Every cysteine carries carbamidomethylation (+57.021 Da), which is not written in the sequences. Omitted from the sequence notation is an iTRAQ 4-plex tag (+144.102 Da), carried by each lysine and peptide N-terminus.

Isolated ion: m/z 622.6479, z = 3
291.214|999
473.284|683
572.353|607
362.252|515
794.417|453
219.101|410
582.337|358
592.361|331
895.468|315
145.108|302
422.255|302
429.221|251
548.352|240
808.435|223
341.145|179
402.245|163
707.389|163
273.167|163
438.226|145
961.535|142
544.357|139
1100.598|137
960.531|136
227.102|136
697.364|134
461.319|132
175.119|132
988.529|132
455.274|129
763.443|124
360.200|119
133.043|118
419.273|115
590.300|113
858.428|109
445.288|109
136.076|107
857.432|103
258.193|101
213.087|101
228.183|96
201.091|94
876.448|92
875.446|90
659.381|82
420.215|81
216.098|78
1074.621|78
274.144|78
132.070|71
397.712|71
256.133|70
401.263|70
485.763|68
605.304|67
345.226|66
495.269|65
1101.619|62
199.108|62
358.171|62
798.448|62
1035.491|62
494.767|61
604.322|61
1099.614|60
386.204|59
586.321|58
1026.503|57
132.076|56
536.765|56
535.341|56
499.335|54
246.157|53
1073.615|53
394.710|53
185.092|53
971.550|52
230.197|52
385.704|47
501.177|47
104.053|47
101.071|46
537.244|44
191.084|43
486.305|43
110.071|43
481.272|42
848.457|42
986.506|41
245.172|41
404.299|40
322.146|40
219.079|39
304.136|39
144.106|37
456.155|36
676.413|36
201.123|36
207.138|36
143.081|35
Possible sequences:
#1 LSQVPENCPDYQK, 0.99
Mass error: -0.8 ppm; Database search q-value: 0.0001; From protein: Lanosterol synthase (Lss, Q8BLN5); Residues: 421-433; Taxon: Mus musculus
Peak identities:
291.21,y1
419.27,y2
582.34,y3
697.36,y4
794.42,y5
397.71,y5++
258.19,b1
345.23,b2
473.28,b3
572.35,b4
798.45,b6
401.26,y2-H2O
402.25,y2-NH3
455.27,b3-H2O
895.47,b7-NH3
230.20,a1
445.29,a3
544.36,a4
341.15,int(PEN)
501.18,int(PENC)
101.07,Imm-Q
133.04,Imm-C(cam)
136.08,Imm-Y
145.11,intact tag

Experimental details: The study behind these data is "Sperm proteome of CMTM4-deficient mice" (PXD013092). Organism(s): Mus musculus. Sample details: material: sperm; itraq mix: Cmtm4 knockout and wild type. Protein digestion was performed with trypsin. The peptides were measured on Q Exactive.